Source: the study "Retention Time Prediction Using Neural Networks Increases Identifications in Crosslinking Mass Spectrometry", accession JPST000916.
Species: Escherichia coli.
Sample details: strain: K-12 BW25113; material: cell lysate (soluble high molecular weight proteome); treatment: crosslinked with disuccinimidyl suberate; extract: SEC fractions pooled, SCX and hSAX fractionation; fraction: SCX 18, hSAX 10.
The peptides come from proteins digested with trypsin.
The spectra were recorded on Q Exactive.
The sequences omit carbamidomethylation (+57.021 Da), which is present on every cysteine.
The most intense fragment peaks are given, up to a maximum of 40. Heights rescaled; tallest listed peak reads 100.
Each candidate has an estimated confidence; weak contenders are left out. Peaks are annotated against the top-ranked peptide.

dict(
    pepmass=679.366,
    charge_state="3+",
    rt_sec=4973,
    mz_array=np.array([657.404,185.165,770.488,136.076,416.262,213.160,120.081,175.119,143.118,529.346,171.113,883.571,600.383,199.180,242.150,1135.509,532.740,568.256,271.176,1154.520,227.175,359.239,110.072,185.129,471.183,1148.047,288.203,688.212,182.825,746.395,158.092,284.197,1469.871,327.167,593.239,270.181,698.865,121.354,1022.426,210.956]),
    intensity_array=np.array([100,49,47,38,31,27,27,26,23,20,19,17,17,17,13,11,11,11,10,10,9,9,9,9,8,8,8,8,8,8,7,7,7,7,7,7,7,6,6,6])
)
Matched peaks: imm(Y) at 136.076, internal-IG-CO at 143.118, y1-NH3 at 158.092, internal-IG at 171.113, y1 at 175.119, internal-IA at 185.129, a2 at 185.165, internal-II-CO at 199.180, b2 at 213.160, internal-II at 227.175, internal-IAG at 242.150, y2-NH3 at 271.176, b3 at 284.197, y2 at 288.203, y3 at 359.239, y4 at 416.262, y5 at 529.346, y6 at 600.383, y7 at 657.404, y8 at 770.488, y9 at 883.571, b12-H2O at 1135.509
Assignment: VIAGTGSDMYSAIIGAIGALR
Probability: 99%
Modifications: none
Chemical formula: C89H150N24O28S
Matched intensity: 76%
Bonds covered: 11 of 20
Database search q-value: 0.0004
Protein: 2-methylcitrate synthase (prpC, P31660)
Position in protein: 211-231
Neutral mass: 2035.076 Da